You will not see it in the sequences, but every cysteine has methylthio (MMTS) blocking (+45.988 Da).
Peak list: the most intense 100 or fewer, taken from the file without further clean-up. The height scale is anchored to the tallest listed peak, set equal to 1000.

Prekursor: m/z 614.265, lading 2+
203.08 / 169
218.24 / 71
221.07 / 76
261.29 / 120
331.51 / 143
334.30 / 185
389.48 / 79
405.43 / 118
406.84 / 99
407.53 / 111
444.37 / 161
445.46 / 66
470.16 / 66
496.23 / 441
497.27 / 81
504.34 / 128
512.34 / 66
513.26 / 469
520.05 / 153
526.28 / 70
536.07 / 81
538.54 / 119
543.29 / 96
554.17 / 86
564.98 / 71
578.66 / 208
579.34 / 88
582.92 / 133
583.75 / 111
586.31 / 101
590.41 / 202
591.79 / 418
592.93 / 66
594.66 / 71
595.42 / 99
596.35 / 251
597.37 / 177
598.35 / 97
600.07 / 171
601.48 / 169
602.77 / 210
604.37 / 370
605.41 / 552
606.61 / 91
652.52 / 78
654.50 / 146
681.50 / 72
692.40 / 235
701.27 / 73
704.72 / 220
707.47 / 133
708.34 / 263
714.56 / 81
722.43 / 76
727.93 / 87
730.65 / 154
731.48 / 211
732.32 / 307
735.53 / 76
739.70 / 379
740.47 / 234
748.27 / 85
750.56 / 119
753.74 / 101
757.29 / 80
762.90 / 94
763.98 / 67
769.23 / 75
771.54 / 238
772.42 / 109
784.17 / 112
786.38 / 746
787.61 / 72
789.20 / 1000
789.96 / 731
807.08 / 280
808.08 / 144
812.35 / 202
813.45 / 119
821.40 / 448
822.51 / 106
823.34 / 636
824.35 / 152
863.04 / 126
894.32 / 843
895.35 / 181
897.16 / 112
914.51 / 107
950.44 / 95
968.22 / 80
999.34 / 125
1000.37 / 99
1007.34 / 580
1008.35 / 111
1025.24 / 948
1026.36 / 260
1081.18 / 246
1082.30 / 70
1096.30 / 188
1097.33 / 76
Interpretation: MAMADVLCEAK [very likely, 95%]
Modified residues: only the fixed ones
Molecular formula: C49H86N12O16S4
Matched intensity: 30%
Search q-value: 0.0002
Precursor neutral mass: 1226.515 Da
Labelled peaks: [(1025.24, "y9"), (894.32, "y8"), (823.34, "y7"), (605.41, "precursor-H2O++"), (513.26, "y9++"), (496.23, "y4"), (732.32, "b7"), (708.34, "y6"), (1026.36, "y9 isotope"), (1096.30, "y10"), (334.30, "b3"), (895.35, "y8 isotope"), (203.08, "b2"), (520.05, "b5"), (824.35, "y7 isotope"), (497.27, "y4 isotope"), (1097.33, "y10 isotope"), (218.24, "y2")]

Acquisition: Taxon: Bemisia tabaci. Digestion: trypsin. MS/MS acquired on LTQ Orbitrap Velos. Fragment m/z values are accurate only to about 0.5.